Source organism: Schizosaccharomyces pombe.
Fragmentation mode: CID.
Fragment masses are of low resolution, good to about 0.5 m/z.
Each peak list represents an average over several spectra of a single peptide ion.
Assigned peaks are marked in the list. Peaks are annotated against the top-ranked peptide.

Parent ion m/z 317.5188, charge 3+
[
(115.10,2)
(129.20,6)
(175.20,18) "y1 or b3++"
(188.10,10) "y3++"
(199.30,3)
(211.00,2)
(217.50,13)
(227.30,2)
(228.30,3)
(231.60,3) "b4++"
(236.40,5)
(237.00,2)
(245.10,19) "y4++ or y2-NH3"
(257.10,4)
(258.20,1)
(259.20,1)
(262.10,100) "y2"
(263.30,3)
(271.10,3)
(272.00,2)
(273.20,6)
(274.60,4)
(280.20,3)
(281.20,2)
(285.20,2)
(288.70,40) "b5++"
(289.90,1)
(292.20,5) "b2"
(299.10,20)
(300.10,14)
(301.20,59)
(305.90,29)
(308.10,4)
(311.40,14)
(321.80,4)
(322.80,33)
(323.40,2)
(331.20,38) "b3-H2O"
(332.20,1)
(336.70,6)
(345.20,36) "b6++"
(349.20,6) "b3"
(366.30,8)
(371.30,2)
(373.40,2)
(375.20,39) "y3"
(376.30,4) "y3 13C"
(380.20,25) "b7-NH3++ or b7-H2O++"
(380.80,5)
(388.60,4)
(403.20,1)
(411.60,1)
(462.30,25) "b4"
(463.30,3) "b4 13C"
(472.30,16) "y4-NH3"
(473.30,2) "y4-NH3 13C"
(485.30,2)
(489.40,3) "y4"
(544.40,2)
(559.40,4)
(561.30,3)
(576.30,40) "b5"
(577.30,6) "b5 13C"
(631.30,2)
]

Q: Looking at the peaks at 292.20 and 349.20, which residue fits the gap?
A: The interval measures 57.00 and matches glycine (G), residue mass 57.02.

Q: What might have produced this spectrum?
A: KYGLNISR [almost certain, 99%]

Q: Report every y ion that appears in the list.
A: y2, y3 and y4.

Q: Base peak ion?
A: The signal at m/z 262.10 is annotated y2: the last 2 residues (SR), charge 1+.

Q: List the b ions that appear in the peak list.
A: b2, b3, b4, b5 and b6.

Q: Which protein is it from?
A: Small ribosomal subunit protein uS14 (rps29, O74329), residues 33 to 40.